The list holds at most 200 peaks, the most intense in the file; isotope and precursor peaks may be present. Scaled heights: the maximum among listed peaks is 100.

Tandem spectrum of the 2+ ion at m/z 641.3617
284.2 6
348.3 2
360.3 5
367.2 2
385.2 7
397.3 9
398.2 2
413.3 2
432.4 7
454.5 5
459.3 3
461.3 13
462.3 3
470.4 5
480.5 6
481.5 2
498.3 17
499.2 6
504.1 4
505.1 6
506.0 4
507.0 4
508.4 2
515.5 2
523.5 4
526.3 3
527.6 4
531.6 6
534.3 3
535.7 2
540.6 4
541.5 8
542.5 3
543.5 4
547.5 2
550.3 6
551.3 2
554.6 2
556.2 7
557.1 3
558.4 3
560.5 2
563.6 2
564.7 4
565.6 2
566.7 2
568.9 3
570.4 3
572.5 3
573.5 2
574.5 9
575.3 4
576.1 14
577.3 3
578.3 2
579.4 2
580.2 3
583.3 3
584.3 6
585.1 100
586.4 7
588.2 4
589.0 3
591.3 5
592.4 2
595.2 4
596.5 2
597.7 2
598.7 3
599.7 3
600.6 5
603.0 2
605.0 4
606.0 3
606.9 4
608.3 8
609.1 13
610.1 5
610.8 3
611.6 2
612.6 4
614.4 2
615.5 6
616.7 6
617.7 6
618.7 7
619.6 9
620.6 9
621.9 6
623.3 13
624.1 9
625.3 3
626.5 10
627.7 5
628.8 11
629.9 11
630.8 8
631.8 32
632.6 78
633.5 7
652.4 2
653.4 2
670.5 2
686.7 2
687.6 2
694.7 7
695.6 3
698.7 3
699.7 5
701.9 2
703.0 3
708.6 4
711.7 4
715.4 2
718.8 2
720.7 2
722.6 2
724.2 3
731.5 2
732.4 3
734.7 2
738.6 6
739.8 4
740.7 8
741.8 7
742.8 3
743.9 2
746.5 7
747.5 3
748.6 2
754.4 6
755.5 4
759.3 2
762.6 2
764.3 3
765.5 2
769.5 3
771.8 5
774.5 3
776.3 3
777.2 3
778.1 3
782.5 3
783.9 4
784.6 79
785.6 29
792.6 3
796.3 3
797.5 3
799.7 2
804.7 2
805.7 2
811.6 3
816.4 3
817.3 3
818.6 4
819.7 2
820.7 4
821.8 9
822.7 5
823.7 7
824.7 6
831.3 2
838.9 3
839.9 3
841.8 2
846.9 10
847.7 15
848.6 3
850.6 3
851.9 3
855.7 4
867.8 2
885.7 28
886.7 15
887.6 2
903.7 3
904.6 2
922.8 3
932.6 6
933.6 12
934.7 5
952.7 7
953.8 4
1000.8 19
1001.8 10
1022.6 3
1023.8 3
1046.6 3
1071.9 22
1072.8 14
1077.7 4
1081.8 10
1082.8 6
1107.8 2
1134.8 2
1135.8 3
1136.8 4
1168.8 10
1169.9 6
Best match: LPADTPLLTGQR
Est. probability: 99%
Elemental formula: C56H96N16O18 | Mass error: -0.0 ppm | Intensity explained: 40% | Bond coverage: 9 of 11 | Neutral mass: 1280.709 Da | Residues whose order the peaks leave open: P6-L7, G10-Q11
Marked peaks: 360.3 [y3], 397.3 [b4], 398.2 [b4 iso1], 461.3 [y4], 462.3 [y4 iso1], 498.3 [b5], 499.2 [b5 iso1], 574.5 [y5], 575.3 [y5 iso1], 576.1 [y11-H2O 2+], 585.1 [y11 2+], 632.6 [precursor-H2O 2+], 708.6 [b7], 784.6 [y7], 785.6 [y7 iso1], 821.8 [b8], 822.7 [b8 iso1], 885.7 [y8], 886.7 [y8 iso1], 922.8 [b9], 1000.8 [y9], 1001.8 [y9 iso1], 1071.9 [y10], 1072.8 [y10 iso1], 1107.8 [b11], 1168.8 [y11], 1169.9 [y11 iso1]

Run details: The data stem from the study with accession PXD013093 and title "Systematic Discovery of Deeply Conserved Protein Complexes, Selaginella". The material is from Selaginella moellendorffii. Conditions of this sample: run type: fraction series; material: green tissue; extract: native protein extract, size exclusion chromatography; fraction: SEC fraction 05. Enzyme used for proteolysis: trypsin. Spectrometer: Orbitrap Fusion Lumos. Fragments were measured at unit resolution, so match them within 0.5 m/z.